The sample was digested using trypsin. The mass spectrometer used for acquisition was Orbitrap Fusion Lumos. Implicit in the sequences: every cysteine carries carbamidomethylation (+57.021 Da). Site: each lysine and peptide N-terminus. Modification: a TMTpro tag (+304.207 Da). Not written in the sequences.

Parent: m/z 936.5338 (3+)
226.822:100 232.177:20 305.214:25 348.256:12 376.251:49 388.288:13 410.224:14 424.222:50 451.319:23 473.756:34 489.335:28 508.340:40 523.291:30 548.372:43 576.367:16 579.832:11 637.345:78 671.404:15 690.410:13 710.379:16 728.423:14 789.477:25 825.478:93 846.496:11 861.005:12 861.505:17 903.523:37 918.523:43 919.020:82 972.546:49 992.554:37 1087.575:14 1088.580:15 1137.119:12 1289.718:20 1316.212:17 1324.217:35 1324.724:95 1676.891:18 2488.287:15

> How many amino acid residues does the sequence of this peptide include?
Number of residues: 19.

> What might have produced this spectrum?
#1 ALSGGVGAEELKDFPGYGK (prob. 99%)

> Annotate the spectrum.
305.214,cleaved tag
348.256,a1+
376.251,b1+
451.319,y1+
489.335,b2+
508.340,y2+
548.372,a3+
576.367,b3+
671.404,y3+
690.410,b5+
728.423,y4+
789.477,b6+
825.478,y5+
846.496,b7+
861.005,b12++
861.505,b12++ isotope
918.523,b13++
919.020,b13++ isotope
972.546,y6+
1087.575,y7+
1088.580,y7+ isotope